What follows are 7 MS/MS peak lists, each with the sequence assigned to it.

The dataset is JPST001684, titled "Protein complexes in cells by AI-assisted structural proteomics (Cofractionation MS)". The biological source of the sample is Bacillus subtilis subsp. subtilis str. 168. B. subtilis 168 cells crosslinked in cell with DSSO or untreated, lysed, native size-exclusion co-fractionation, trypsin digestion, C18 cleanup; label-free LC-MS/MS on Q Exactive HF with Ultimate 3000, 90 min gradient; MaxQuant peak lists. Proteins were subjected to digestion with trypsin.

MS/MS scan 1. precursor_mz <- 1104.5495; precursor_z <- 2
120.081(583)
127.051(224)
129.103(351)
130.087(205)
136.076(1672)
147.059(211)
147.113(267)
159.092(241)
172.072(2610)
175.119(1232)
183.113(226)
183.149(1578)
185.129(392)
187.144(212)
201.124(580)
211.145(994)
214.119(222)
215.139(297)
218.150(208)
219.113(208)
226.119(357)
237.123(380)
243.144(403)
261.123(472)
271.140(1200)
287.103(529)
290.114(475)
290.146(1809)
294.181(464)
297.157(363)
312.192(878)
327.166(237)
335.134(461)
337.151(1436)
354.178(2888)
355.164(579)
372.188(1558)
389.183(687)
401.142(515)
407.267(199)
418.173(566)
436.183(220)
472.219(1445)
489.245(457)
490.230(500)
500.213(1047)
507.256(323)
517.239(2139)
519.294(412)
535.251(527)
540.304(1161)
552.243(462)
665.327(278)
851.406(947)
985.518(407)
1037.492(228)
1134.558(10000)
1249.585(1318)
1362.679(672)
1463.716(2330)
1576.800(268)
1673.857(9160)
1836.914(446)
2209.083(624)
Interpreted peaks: {"y1": 175.119, "y2": 290.146, "y4": 552.243, "y5": 665.327, "y6": 851.406, "y9": 1134.558, "y10": 1249.585, "y11": 1362.679, "y12": 1463.716, "y13": 1576.800, "y14": 1673.857, "y15": 1836.914, "b2": 172.072, "b3": 271.140, "b4": 372.188, "b5": 535.251, "b4-H2O": 354.178, "b4-NH3": 355.164, "b5-H2O": 517.239, "a3": 243.144, "a5": 507.256, "int(VT-H2O)": 183.113, "int(PI-CO)": 183.149, "int(IT-CO)": 187.144, "int(VT)": 201.124, "int(PI)": 211.145, "int(NV)": 214.119, "int(IT)": 215.139, "int(YP)": 261.123, "int(PIT-H2O)": 294.181, "int(PIT)": 312.192, "int(PITID)": 540.304, "F immonium": 120.081, "Y immonium": 136.076, "W immonium": 159.092}
Peptide matches: {"GNVTYPITIDPSVWIFDDR": 0.99}
Cleavages seen: 14 of 18; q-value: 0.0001; Residues the ladder does not order: G1-N2, P11-V13, F16-D17

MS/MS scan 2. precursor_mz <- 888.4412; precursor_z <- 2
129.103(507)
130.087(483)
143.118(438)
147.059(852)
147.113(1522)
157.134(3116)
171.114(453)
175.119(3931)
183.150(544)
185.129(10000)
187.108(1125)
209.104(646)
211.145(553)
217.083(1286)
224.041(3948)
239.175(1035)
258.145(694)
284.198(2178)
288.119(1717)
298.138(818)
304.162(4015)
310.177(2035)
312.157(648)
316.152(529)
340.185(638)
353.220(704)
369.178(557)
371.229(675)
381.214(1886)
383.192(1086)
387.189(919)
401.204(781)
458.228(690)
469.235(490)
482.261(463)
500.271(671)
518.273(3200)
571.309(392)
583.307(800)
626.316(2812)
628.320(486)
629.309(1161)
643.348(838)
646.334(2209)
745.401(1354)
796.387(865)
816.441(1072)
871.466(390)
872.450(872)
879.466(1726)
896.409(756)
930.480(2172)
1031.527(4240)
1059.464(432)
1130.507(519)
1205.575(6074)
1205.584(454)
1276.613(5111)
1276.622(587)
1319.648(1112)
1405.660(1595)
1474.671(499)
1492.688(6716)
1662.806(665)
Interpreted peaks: {"y1": 147.113, "y2": 310.177, "y3": 381.214, "y4": 518.273, "y5": 646.334, "y6": 745.401, "y7": 816.441, "y8": 930.480, "y9": 1031.527, "y10": 1205.575, "y11": 1276.613, "y12": 1405.660, "y13": 1492.688, "y14++": 796.387, "y15": 1662.806, "b2": 185.129, "b3": 284.198, "b4": 371.229, "b5": 500.271, "b6": 571.309, "y1-H2O": 129.103, "y1-NH3": 130.087, "y5-NH3": 629.309, "y13-H2O": 1474.671, "b4-H2O": 353.220, "b5-H2O": 482.261, "a2": 157.134, "int(AV-CO)": 143.118, "int(AV)": 171.114, "int(VS)": 187.108, "int(HA)": 209.104, "int(SE)": 217.083, "int(AVS)": 258.145, "int(SEA)": 288.119, "int(VSE-H2O)": 298.138, "int(VSE)": 316.152, "int(AVSE)": 387.189}
Peptide matches: {"IAVSEAC[+71.0371]TNAVQHAYK": 0.90}

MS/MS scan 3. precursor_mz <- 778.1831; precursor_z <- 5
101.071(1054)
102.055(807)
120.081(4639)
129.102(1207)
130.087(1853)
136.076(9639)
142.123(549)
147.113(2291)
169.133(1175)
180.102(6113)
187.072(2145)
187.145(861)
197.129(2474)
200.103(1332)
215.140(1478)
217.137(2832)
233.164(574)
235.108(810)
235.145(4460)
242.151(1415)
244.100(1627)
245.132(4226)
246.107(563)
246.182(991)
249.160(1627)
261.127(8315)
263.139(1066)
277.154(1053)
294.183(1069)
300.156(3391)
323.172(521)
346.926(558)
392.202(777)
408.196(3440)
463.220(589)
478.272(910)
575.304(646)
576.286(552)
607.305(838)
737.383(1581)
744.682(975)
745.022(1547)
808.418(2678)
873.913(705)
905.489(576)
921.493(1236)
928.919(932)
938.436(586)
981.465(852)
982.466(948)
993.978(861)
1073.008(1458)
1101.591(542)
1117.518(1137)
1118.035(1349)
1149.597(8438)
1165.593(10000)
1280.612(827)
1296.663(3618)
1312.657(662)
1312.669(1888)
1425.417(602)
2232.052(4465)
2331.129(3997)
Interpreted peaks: {"y1": 147.113, "y2": 246.182, "y4": 478.272, "y5": 607.305, "y10": 1165.593, "y16++": 993.978, "y18++": 1073.008, "y19": 2232.052, "y19+++": 744.682, "y20": 2331.129, "b2": 215.140, "b9": 981.465, "b12": 1280.612, "y1-H2O": 129.102, "y1-NH3": 130.087, "y15-NH3++": 928.919, "b2-H2O": 197.129, "a2": 187.145, "int(SSA)": 246.107, "int(LGE)": 300.156, "int(GELY)": 463.220, "Q immonium": 101.071, "E immonium": 102.055, "F immonium": 120.081, "Y immonium": 136.076, "y19+++ isotope": 745.022, "b9 isotope": 982.466}
Peptide matches: {"LTEGFSFAQLGELYVSSALQWHQEGNHHIETMVK": 0.90}
Cleavages seen: 12 of 33; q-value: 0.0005; Residues the ladder does not order: L1-T2, E3-Q9, L10-E12, L13-Y14, S17-A18, L19-E24, G25-I29, T31-M32

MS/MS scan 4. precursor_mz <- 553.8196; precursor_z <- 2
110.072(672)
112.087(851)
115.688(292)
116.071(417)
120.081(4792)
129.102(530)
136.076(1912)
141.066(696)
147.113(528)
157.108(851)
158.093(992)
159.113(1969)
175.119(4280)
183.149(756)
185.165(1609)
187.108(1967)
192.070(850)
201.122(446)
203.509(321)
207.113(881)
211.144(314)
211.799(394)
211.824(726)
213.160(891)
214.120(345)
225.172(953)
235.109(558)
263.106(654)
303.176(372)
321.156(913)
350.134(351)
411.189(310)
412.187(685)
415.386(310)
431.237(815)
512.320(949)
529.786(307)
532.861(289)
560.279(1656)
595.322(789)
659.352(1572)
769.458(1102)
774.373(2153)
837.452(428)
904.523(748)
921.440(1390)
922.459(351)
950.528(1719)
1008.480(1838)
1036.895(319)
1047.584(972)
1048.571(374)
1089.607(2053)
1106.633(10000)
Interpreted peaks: {"y1": 175.119, "y5": 595.322, "y7": 837.452, "y8": 950.528, "b4": 512.320, "b7": 769.458, "y1-H2O": 157.108, "y1-NH3": 158.093, "y2-NH3": 321.156, "precursor": 1106.633, "R-NH3 immonium": 112.087, "Y immonium": 136.076}
Peptide matches: {"RLIEIGSYR": 0.99}
Cleavages seen: 5 of 8; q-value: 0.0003; Residues the ladder does not order: I3-E4, I5-S7

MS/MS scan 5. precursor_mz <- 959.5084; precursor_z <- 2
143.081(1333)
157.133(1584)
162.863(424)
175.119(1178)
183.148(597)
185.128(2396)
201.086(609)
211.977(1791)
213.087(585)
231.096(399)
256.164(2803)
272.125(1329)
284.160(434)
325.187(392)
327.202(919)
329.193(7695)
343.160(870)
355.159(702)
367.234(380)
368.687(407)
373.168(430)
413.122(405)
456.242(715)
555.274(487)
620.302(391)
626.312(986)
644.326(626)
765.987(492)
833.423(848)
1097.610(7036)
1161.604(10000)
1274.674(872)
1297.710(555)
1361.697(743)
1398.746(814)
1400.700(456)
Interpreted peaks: {"y1": 175.119, "y3": 329.193, "y10": 1161.604, "y11": 1274.674, "y12": 1361.697, "b2": 185.128, "b3": 256.164, "b4": 327.202, "b5": 456.242, "b7": 644.326, "y10-CH4SO": 1097.610, "b7-H2O": 626.312, "a2": 157.133, "int(AA)": 143.081, "int(AE)": 201.086, "int(ET-H2O)": 213.087, "int(ET)": 231.096, "int(AAE)": 272.125, "int(AAET)": 373.168}
Peptide matches: {"AIAAETSLPVM[+15.9949]LYNVPGR": 0.99}
Cleavages seen: 9 of 17; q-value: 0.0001; Residues the ladder does not order: A1-I2, P9-V15, P16-G17

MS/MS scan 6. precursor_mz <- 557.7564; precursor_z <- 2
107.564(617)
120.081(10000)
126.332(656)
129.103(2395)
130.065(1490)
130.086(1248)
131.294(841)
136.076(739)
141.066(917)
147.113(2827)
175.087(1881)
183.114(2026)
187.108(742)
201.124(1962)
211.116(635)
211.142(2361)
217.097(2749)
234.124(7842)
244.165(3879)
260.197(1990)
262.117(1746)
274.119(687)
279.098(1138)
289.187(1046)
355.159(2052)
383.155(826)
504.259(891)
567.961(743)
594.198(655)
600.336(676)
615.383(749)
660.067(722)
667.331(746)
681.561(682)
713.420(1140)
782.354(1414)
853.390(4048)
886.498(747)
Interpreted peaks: {"y1": 147.113, "y2": 260.197, "y4": 504.259, "y5": 667.331, "y6": 782.354, "y7": 853.390, "b2": 262.117, "y1-H2O": 129.103, "y1-NH3": 130.086, "a2": 234.124, "int(DY)": 279.098, "F immonium": 120.081, "Y immonium": 136.076}
Peptide matches: {"NFADYDEIK": 0.99}
Cleavages seen: 6 of 8; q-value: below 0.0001; Residues the ladder does not order: N1-F2, D6-E7

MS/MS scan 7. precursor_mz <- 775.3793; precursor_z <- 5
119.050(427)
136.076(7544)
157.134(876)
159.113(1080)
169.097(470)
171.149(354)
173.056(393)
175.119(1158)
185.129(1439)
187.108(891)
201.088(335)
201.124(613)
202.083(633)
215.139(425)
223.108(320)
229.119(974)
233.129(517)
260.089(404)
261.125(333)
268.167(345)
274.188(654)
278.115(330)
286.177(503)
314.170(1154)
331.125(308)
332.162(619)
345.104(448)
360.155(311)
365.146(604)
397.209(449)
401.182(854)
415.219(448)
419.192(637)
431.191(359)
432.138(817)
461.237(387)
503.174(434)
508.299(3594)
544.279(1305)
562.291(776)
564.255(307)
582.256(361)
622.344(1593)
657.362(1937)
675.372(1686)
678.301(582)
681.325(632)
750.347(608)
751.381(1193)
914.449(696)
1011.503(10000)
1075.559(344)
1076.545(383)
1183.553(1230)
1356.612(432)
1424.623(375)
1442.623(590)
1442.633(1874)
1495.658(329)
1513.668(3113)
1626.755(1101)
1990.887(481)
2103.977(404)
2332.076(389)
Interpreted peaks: {"y1": 175.119, "y2": 274.188, "y4": 508.299, "y5": 622.344, "y6": 751.381, "y7": 914.449, "y8": 1011.503, "y10": 1183.553, "y12++": 678.301, "y13": 1442.633, "y14": 1513.668, "y15": 1626.755, "y18": 1990.887, "y19": 2103.977, "y21": 2332.076, "b2": 185.129, "b3": 314.170, "b4": 461.237, "b5": 562.291, "b6": 675.372, "y13-H2O": 1424.623, "y14-H2O": 1495.658, "b5-H2O": 544.279, "b6-H2O": 657.362, "a2": 157.134, "a3": 286.177, "int(VS-CO)": 159.113, "int(PA)": 169.097, "int(GD)": 173.056, "int(VS)": 187.108, "int(AE)": 201.088, "int(LS)": 201.124, "int(SN)": 202.083, "int(TI)": 215.139, "int(VE)": 229.119, "int(PY-CO)": 233.129, "int(SGD)": 260.089, "int(PY)": 261.125, "int(NY)": 278.115, "int(ASGD)": 331.125, "int(PAY)": 332.162, "int(GDGD)": 345.104, "int(SNY)": 365.146, "int(SVVE)": 415.219, "int(PAYS)": 419.192, "int(PAYSY)": 582.256, "int(PAYSYV)": 681.325, "Y immonium": 136.076}
Peptide matches: {"LAEFTIPAYSYVSVVELSNYLASGDGDPYENPHVR": 0.99}
Cleavages seen: 20 of 34; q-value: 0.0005; Residues the ladder does not order: L1-A2, P7-V14, V15-E16, S18-Y20, G24-D25, G26-D27, P32-H33